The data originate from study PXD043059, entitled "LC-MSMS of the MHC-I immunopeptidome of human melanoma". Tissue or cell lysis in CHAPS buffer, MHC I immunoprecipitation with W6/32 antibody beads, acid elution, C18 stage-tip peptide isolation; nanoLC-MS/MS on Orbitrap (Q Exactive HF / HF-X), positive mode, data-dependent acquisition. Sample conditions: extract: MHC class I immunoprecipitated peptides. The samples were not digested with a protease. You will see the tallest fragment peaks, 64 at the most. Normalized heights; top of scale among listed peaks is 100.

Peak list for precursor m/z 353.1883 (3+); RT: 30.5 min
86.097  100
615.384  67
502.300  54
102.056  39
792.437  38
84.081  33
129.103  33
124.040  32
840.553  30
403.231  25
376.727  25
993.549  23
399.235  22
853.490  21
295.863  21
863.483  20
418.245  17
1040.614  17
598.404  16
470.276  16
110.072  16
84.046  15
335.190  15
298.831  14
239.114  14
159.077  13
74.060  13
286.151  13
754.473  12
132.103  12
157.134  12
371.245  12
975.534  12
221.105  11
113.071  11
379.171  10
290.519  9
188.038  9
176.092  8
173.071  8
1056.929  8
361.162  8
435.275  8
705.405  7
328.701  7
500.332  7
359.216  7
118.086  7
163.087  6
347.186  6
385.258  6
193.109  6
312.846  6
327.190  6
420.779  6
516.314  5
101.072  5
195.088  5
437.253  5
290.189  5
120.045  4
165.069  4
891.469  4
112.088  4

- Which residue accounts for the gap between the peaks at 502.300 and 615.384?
  The observed gap, 113.084, agrees with the residue mass of leucine or isoleucine (L/I), 113.084.

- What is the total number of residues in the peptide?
  The peptide has 9 residues.

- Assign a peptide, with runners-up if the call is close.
  GM[Oxidation]THIVREV
Certainty: 0.99
Other possibilities: none

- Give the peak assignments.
  imm(L/I) at 86.097 | y5 at 615.384 | y4 at 502.300 | imm(E) at 102.056 | y3 at 403.231 | y6++ at 376.727 | y7 at 853.490 | y7-H2O++ at 418.245 | imm(H) at 110.072 | imm(E-H2O) at 84.046 | imm(T) at 74.060 | b4-CH4SO at 379.171 | y1 at 118.086 | precursor-H2O+++ at 347.186 | imm(R-NH3) at 112.088

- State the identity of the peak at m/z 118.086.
  The annotation at m/z 118.086 is y1, which stands for the last residue (V), charge 1+.

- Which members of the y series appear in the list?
  y1, y3, y4, y5, y6 and y7.